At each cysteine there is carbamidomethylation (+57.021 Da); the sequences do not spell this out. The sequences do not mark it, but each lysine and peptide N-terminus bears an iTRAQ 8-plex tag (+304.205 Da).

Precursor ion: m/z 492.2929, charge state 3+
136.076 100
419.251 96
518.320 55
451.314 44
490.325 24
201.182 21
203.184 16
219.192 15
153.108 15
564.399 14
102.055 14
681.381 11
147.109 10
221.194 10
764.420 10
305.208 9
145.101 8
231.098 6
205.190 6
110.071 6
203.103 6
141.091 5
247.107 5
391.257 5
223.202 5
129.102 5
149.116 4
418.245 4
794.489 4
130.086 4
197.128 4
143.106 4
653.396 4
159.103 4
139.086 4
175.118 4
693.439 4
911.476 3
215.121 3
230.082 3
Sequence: NVYTEIK (99%)
Modified residues: only the fixed ones; Calculated mass: 1473.8653 Da; Precursor error: -5.7 ppm; Backbone bonds with an ion: 6 of 6; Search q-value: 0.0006; Order not fixed by the main ion series: none
Peak assignments:
136.076 100 "immonium Y"
419.251 96 "b1"
518.320 55 "b2"
451.314 44 "y1"
490.325 24 "a2"
201.182 21 "n/a"
203.184 16 "n/a"
219.192 15 "n/a"
153.108 15 "n/a"
564.399 14 "y2"
102.055 14 "immonium E"
681.381 11 "b3"
147.109 10 "n/a"
221.194 10 "n/a"
764.420 10 "b4-18"
305.208 9 "intact tag"
145.101 8 "n/a"
231.098 6 "internal-TE"
205.190 6 "n/a"
110.071 6 "n/a"
203.103 6 "internal-TE-28"
141.091 5 "n/a"
247.107 5 "n/a"
391.257 5 "a1"
223.202 5 "n/a"
129.102 5 "n/a"
149.116 4 "n/a"
418.245 4 "n/a"
794.489 4 "y4"
130.086 4 "n/a"
197.128 4 "n/a"
143.106 4 "n/a"
653.396 4 "n/a"
159.103 4 "n/a"
139.086 4 "n/a"
175.118 4 "n/a"
693.439 4 "y3"
911.476 3 "b5"
215.121 3 "n/a"
230.082 3 "n/a"

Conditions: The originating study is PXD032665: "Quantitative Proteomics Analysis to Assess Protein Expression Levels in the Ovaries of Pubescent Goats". The material is from Capra hircus. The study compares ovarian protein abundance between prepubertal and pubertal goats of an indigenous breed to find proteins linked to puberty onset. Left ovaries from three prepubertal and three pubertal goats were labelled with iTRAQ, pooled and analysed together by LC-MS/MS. Recorded for this sample: strain: Anhui white goat; material: ovary; itraq mix: prepubertal and pubertal ovaries. Peptides were produced with trypsin as the protease. Instrument = Q Exactive HF.